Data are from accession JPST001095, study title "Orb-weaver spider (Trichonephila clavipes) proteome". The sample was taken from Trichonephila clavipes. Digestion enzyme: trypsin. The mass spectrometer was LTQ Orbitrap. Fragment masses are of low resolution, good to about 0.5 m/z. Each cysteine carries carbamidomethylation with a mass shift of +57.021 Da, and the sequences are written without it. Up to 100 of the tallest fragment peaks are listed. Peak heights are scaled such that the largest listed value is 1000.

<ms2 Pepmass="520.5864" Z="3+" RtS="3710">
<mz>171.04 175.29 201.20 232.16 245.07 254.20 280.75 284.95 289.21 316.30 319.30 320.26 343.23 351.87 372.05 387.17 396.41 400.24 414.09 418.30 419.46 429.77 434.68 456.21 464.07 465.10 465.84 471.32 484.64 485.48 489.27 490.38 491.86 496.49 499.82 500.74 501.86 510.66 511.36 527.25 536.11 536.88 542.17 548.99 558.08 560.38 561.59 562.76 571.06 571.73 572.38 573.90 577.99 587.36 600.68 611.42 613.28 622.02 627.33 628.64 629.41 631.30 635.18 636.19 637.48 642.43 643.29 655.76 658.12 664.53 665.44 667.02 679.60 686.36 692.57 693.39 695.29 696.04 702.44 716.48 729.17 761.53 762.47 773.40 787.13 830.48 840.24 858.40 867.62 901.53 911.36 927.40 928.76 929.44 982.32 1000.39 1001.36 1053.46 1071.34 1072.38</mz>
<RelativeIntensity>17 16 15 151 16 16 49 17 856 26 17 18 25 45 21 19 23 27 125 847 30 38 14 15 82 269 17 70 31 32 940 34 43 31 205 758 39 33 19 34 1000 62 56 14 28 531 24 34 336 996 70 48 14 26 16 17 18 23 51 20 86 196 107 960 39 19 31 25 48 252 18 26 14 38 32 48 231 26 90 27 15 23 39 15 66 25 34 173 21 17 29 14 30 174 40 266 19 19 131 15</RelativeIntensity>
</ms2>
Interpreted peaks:
* 232.16 = y2
* 289.21 = y3
* 418.30 = y4
* 489.27 = y5
* 560.38 = y6
* 631.30 = y7
* 702.44 = y8
* 573.90 = y14++
* 667.02 = y16++
* 695.29 = y17++
* 414.09 = b5
* 716.48 = b9
* 858.40 = b11
* 429.77 = b11++
* 929.44 = b12
* 465.10 = b12++
* 1000.39 = b13
* 500.74 = b13++
* 1071.34 = b14
* 536.11 = b14++
* 571.73 = b15++
* 636.19 = b16++
* 693.39 = b18++
* 400.24 = y4-H2O
* 471.32 = y5-H2O
* 629.41 = b8 or y15-H2O++
* 419.46 = y4 iso1
* 490.38 = y5 iso1
* 1001.36 = b13 iso1
* 1072.38 = b14 iso1
Peptide: GLGGESGASAAAAAAEGGR, 95%
Modifications: none
Chemical formula: C61H102N22O26
Calculated monoisotopic mass: 1558.7336 Da
Share of listed intensity explained: 77%
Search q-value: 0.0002
Protein: Major ampullate spidroin 3B variant 1 (MaSp3B1, A0A8X6WL15)
Location: 2381-2399
Taxon: Trichonephila clavipes
Measured neutral mass: 1558.737 Da
Order not fixed by the main ion series: G1-L2, G4-E5, S6-S9